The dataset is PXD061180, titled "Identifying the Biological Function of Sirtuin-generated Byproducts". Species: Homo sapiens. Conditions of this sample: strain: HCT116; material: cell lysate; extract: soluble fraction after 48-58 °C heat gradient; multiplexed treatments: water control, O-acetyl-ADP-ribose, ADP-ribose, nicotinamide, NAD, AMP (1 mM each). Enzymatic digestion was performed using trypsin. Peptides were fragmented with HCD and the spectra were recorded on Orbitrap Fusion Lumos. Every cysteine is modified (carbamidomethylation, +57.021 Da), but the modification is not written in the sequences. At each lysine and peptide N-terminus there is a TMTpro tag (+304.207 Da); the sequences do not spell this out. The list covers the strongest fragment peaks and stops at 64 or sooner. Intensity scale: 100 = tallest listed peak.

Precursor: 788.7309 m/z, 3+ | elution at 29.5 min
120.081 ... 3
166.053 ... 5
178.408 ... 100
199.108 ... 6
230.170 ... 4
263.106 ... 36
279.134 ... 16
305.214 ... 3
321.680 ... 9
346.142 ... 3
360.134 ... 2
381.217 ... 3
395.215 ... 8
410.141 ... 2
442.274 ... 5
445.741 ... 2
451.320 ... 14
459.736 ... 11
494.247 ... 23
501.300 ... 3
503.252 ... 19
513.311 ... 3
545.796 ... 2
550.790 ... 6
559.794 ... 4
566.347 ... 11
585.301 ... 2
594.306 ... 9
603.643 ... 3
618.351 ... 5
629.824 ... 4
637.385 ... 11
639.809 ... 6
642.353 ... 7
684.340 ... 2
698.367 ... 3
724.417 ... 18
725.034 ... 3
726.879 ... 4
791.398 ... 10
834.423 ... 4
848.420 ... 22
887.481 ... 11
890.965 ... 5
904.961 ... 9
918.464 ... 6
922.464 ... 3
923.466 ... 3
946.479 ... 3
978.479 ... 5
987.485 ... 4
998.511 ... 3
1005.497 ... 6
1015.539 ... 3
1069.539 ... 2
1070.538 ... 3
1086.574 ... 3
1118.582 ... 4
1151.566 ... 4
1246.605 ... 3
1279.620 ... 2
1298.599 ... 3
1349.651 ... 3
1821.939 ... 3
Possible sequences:
1) HAEFESLCAQYSADK | 99%
Modifications: only the fixed ones | Formula: C91[13C]14H160N22[15N]4O33S | Precursor mass error: -0.2 ppm | Explained intensity: 41% | Bonds covered: 14 of 14 | Protein match: Lipopolysaccharide-responsive and beige-like anchor protein (LRBA, P50851) | Position in protein: 1914-1928 | Organism: Homo sapiens | Measured neutral mass: 2363.171 Da | Order not fixed by the main ion series: none
Annotated peaks:
b6-H2O^2+: 494.25
b6^2+: 503.25
y4: 724.42
y1: 451.32
y3: 637.39
y2: 566.35
b5^2+: 459.74
y5: 887.48
b3^2+: 321.68
b4^2+: 395.22
b3: 642.35
b7-H2O^2+: 550.79
b5: 918.46
b8^2+: 639.81
b6: 1005.50
b1: 442.27
b6-H2O: 987.49
b7^2+: 559.79
b7: 1118.58
imm(F): 120.08
y6: 1015.54
whole tag: 305.21
b2: 513.31
y6-NH3: 998.51
b9: 1349.65
y8: 1246.61
y7: 1086.57
internal CAQ: 360.13